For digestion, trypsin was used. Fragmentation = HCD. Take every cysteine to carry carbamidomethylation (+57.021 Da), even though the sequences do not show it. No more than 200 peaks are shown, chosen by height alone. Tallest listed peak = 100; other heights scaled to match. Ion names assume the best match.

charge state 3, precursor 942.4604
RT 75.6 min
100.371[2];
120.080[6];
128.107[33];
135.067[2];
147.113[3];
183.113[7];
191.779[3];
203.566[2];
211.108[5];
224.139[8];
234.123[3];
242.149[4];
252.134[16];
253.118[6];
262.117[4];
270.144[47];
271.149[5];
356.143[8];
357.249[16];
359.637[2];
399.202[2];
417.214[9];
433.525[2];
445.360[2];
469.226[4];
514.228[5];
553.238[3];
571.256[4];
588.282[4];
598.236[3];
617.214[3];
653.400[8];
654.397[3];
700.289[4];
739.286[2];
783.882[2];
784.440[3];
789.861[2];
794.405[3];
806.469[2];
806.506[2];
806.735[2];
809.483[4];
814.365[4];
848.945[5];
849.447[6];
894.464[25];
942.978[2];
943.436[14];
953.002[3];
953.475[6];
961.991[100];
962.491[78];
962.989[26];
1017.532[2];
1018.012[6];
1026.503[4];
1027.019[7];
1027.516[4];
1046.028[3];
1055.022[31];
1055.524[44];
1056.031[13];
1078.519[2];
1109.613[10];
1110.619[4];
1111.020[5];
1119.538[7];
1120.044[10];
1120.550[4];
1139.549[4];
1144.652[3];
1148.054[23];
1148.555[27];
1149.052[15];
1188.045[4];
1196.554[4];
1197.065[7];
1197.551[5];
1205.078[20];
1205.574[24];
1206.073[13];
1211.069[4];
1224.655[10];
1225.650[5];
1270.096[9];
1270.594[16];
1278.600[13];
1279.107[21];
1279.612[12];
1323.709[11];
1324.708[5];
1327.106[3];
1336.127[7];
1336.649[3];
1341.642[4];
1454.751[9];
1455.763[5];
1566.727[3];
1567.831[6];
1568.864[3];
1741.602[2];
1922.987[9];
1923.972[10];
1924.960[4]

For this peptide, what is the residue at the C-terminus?
The residue is lysine (K).

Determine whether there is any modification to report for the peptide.
Yes, record acetylation on the N-terminus.

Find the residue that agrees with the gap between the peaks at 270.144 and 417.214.
Measured gap 147.070 versus residue mass 147.068: a match to phenylalanine (F).

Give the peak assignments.
147.113  y1 +K
357.249  y3 +PL
653.400  y6 +PAQ
809.483  y7 +R
1109.613  y9 +NW
1224.655  y10 +D
1323.709  y11 +V
1454.751  y12 +M
1567.831  y13 +L
848.945  y14++ +E
1922.987  y16 +PE
961.991  y16++
1026.503  y17++ +E
1055.022  y18++ +G
1119.538  y19++ +E
1148.054  y20++ +G
1205.078  y21++ +N
1278.600  y22++ +F
270.144  b2 +(ac)-LN
417.214  b3 +F
588.282  b5 +NG
953.002  y16-H2O++
953.475  y16-NH3++
1018.012  y17-NH3++
1046.028  y18-H2O++
1111.020  y19-NH3++
1139.549  y20-NH3++
1196.554  y21-NH3++
1270.096  y22-NH3++
1327.106  y23-NH3++
252.134  b2-H2O
253.118  b2-NH3
399.202  b3-H2O
514.228  b4-NH3
571.256  b5-NH3
700.289  b6-NH3
128.107  a1
242.149  a2
234.123  int NF-CO
262.117  int NF
356.143  int EPE
469.226  int PEEL
120.080  immonium F
271.149  b2 13C
654.397  y6 13C
849.447  y14++ 13C
962.491  y16++ 13C
962.989  y16++ 13C2
1055.524  y18++ 13C
1056.031  y18++ 13C2
1110.619  y9 13C
1120.044  y19++ 13C
1120.550  y19++ 13C2
1148.555  y20++ 13C
1149.052  y20++ 13C2
1197.065  y21-NH3++ 13C
1205.574  y21++ 13C
1206.073  y21++ 13C2
1225.650  y10 13C
1270.594  y22-NH3++ 13C
1279.107  y22++ 13C
1279.612  y22++ 13C2
1324.708  y11 13C
1455.763  y12 13C

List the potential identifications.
{"(ac)-LNFNGEGEPEELMVDNWRPAQPLK": "99%"}

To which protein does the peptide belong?
Carbonic anhydrase 2 (CA2, P00918), residues 228 to 251.

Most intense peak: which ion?
Ion: y16++. m/z: 961.991. Corresponds to the last 16 residues (PEELMVDNWRPAQPLK), charge 2+.

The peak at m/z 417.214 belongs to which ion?
At m/z 417.214 the ion is b3, which denotes the first 3 residues (LNF), charge 1+.